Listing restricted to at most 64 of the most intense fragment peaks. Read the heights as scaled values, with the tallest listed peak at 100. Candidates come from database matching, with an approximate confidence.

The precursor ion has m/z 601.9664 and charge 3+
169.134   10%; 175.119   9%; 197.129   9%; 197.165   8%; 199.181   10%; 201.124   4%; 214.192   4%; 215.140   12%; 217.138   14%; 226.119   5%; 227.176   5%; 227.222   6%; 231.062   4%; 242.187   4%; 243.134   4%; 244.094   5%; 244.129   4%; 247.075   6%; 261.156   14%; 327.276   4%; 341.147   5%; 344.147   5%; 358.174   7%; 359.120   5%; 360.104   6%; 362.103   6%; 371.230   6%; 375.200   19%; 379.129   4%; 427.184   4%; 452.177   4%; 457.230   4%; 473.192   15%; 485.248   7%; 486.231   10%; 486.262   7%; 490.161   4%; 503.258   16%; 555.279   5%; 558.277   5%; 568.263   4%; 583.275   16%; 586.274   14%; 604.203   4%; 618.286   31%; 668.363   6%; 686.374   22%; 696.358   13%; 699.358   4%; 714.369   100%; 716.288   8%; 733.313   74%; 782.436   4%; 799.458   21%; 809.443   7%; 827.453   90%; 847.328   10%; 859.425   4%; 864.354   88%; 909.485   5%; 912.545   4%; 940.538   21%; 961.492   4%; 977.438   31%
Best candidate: KLEDDILIMDDQNNK
P(correct): 0.99
Mods: none; Molecular formula: C75H126N20O29S; Calculated mass: 1802.8720 Da; Matched intensity: 84%; Bonds covered: 11 of 14; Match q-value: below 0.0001; Source protein: Myosin-11a isoform X1 (myh11a, A0A8M9QFE6); Protein's organism: Danio rerio; Precursor neutral mass: 1802.877 Da
Marked peaks: 199.18 is internal IL-CO, 214.19 is a2, 215.14 is internal LE-CO, 227.18 is internal IL, 231.06 is internal DD, 242.19 is b2, 243.13 is internal LE, 244.09 is internal DQ, 244.13 is y2-NH3, 247.08 is internal MD, 261.16 is y2, 344.15 is internal DDI, 358.17 is y3-NH3, 359.12 is internal DDQ, 360.10 is internal EDD, 362.10 is internal MDD, 371.23 is b3, 375.20 is y3, 457.23 is internal DDIL, 473.19 is internal LEDD, 485.25 is y4-H2O, 486.23 is y4-NH3, 486.26 is b4, 490.16 is internal MDDQ, 503.26 is y4, 583.28 is b5-H2O, 618.29 is y5, 686.37 is a6, 696.36 is b6-H2O, 714.37 is b6, 716.29 is y6-NH3, 733.31 is y6, 799.46 is a7, 809.44 is b7-H2O, 827.45 is b7, 847.33 is y7-NH3, 864.35 is y7, 912.55 is a8, 940.54 is b8, 977.44 is y8

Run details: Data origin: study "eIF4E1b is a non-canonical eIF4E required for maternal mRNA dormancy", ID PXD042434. Organism: Danio rerio. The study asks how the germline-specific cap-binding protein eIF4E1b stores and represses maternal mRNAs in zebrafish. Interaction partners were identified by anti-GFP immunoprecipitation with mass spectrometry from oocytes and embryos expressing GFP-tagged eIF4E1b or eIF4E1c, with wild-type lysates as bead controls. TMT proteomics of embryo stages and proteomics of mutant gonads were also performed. The digest was prepared with trypsin. Fragmentation used: HCD.